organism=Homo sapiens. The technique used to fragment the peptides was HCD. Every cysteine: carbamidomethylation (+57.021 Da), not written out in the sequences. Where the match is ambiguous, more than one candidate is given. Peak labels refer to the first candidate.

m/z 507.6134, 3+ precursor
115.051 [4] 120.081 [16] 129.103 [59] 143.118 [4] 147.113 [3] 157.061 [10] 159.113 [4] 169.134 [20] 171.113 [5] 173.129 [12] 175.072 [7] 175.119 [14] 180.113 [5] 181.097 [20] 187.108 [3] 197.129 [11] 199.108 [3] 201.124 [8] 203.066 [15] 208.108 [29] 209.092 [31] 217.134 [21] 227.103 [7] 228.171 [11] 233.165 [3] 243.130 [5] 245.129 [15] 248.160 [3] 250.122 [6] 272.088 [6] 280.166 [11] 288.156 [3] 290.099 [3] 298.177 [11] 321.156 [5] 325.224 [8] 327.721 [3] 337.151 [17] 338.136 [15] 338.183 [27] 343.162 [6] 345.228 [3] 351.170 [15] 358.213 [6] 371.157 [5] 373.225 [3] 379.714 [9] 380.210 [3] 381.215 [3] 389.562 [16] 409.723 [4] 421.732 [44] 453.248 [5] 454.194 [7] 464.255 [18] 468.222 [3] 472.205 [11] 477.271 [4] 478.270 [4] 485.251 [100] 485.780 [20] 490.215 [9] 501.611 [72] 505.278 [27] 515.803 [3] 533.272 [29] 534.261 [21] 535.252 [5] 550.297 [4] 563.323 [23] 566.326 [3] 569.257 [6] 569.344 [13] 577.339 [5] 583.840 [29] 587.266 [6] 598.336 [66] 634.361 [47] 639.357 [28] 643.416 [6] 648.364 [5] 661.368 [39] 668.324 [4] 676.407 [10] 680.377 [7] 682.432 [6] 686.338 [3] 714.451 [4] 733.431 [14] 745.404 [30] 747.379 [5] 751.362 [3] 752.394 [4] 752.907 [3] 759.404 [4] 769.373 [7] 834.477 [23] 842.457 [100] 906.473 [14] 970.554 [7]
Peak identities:
imm. F	120.081
int. PV-CO	169.134
y1	175.119
int. PV	197.129
int. PE-CO	199.108
b2-H2O	208.108
b2-NH3	209.092
int. PF-CO	217.134
int. PE	227.103
int. VK	228.171
y3^2+	243.130
int. PF	245.129
y2-NH3	321.156
int. PVK	325.224
b3-H2O	337.151
b3-NH3	338.136
y2	338.183
int. PFL	358.213
int. KPF	373.225
b7-H2O^2+	379.714
b7-NH3^2+	380.210
y9^3+	389.562
y6^2+	421.732
b8-H2O^2+	453.248
y3-NH3	468.222
y7-NH3^2+	477.271
y3	485.251
y7^2+	485.780
precursor-H2O^3+	501.611
b5-H2O	533.272
b5-NH3	534.261
int. PVKPF	569.344
y9^2+	583.840
y4	598.336
y10-H2O^2+	639.357
y10^2+	648.364
b6-H2O	661.368
int. PVKPFL	682.432
y5	745.404
b7-NH3	759.404
y6	842.457
b8-NH3	906.473
y7	970.554
Match: QPEPVKPFLFYR
Match probability: 0.99
Monoisotopic mass: 1519.8187 Da | Matched intensity: 65% | Species: Homo sapiens | Neutral mass: 1519.818 Da